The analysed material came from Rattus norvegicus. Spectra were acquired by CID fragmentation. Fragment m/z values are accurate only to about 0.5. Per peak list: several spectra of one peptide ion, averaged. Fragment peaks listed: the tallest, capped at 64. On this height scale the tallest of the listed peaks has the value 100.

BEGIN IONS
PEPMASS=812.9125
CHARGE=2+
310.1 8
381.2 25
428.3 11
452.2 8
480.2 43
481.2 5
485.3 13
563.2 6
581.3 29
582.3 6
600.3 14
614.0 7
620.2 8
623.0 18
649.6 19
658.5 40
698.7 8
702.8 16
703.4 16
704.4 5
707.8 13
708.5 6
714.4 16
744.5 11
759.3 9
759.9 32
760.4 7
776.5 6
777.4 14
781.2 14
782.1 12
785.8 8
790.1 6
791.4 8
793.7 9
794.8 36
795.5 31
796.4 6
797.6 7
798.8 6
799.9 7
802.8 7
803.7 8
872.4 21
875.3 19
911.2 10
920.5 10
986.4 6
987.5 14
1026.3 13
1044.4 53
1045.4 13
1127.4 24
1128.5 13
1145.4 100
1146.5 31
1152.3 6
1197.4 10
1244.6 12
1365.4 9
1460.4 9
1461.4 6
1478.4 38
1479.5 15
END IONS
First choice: Q[Gln->pyro-Glu]VVAVTGDGTNDGPALK 0.99
Modified residues: cyclisation to pyroglutamate on Q1; Matched intensity: 62%; Backbone bonds with an ion: 13 of 16; Order not shown by the fragments: Q1-V2, G9-T10, P14-A15
Identified fragments: 310.1 -> b3, 381.2 -> b4, 428.3 -> y4, 452.2 -> a5, 480.2 -> b5, 481.2 -> b5 iso1, 485.3 -> y5, 563.2 -> b6-18, 581.3 -> b6, 600.3 -> y6, 614.0 -> y13-18^2, 620.2 -> b7-18, 623.0 -> y13^2, 658.5 -> y14^2, 707.8 -> y15^2, 714.4 -> y7, 872.4 -> y9, 911.2 -> b10, 987.5 -> y10, 1044.4 -> y11, 1045.4 -> y11 iso1, 1127.4 -> y12-18, 1128.5 -> y12-18 iso1, 1145.4 -> y12, 1146.5 -> y12 iso1, 1197.4 -> b13, 1244.6 -> y13, 1365.4 -> b15, 1478.4 -> b16, 1479.5 -> b16 iso1